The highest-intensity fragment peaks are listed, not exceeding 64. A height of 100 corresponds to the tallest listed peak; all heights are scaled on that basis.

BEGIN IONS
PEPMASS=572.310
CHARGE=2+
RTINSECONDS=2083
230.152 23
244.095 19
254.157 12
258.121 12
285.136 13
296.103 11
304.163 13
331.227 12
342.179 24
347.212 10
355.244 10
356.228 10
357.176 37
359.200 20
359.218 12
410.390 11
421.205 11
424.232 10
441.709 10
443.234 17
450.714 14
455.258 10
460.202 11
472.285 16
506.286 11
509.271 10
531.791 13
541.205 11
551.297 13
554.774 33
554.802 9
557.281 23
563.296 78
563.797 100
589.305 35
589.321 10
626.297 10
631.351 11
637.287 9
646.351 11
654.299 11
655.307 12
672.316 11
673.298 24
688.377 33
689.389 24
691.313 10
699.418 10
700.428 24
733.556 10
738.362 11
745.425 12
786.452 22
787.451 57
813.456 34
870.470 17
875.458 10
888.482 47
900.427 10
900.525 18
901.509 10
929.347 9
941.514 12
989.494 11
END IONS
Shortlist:
1) DQLVVFH[Carbamidomethyl]TK	0.55
Neutral mass: 1142.605 Da
Peak labels: [(589.305, "y4"), (688.377, "y5"), (787.451, "y6"), (900.525, "y7"), (244.095, "b2"), (357.176, "b3"), (230.152, "y2-H2O"), (424.232, "y3-H2O"), (506.286, "y8-NH3^2"), (563.296, "precursor-H2O^2"), (563.797, "precursor-NH3^2")]

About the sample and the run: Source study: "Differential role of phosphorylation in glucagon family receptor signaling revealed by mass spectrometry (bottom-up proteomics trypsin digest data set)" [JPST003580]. Species of origin: Homo sapiens. Experimental condition: strain: FreeStyle 293-F; material: cells; treatment: vehicle (DMSO); time: 10 min. Digest: trypsin.